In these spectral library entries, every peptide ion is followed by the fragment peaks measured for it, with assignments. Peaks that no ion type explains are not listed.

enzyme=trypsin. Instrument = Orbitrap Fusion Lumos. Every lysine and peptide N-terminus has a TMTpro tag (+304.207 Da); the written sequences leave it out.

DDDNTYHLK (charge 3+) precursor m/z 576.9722
```text
- 110.071,670 <H immonium>
- 136.075,362 <Y immonium>
- 223.155,122 <int HL-CO>
- 251.149,139 <int HL>
- 301.129,87 <int YH>
- 305.214,128 <tag ion>
- 351.234,395 <y3²⁺>
- 420.240,116 <b1>
- 432.766,59 <y4²⁺>
- 451.319,997 <y1>
- 535.267,184 <b2>
- 564.403,1000 <y2>
- 583.258,139 <b7²⁺>
- 650.294,372 <b3>
- 655.339,31 <y8²⁺>
- 701.462,486 <y3>
- 736.343,33 <a4>
- 764.336,540 <b4>
- 837.389,148 <a5>
- 847.373,301 <b5-H2O>
- 864.525,99 <y4>
- 865.385,502 <b5>
- 1000.454,225 <a6>
- 1010.438,141 <b6-H2O>
- 1028.447,444 <b6>
```
Certainty: 99%

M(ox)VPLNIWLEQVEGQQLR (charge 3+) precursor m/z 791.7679
```text
- 159.091,446 <W immonium>
- 175.118,128 <y1>
- 243.133,70 <int LE>
- 272.175,115 <int IW-CO>
- 300.170,146 <int IW>
- 305.214,63 <tag ion>
- 325.186,326 <int PLN>
- 416.261,124 <y3>
- 452.248,273 <b1>
- 487.318,181 <b2-CH4SO>
- 523.322,124 <a2>
- 544.320,72 <y4>
- 551.316,1000 <b2>
- 601.340,591 <y5>
- 730.382,638 <y6>
- 761.454,196 <b4>
- 811.500,105 <b5-CH4SO>
- 829.451,397 <y7>
- 847.507,60 <a5>
- 875.495,710 <b5>
- 924.581,156 <b6-CH4SO>
- 939.496,66 <y8-H2O>
- 940.488,94 <y8-NH3>
- 957.508,288 <y8>
- 988.580,601 <b6>
- 1068.543,64 <y9-H2O>
- 1069.529,63 <y9-NH3>
- 1086.551,508 <y9>
- 1174.654,119 <b7>
- 1199.634,306 <y10>
- 1385.721,148 <y11>
```
Certainty: 99%

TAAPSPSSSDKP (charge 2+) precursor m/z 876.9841
```text
- 305.214,250 <tag ion>
- 406.263,312 <b1>
- 477.299,608 <b2>
- 520.340,181 <a3>
- 548.329,1000 <b3>
- 548.375,337 <y2>
- 732.419,230 <b5>
- 750.435,111 <y4>
- 819.450,521 <b11²⁺>
- 867.985,95 <prec-H2O²⁺>
- 1021.545,498 <y7>
- 1090.574,220 <b9>
- 1205.623,984 <y9>
- 1276.662,110 <y10>
- 1347.713,140 <y11>
```
Certainty: 99%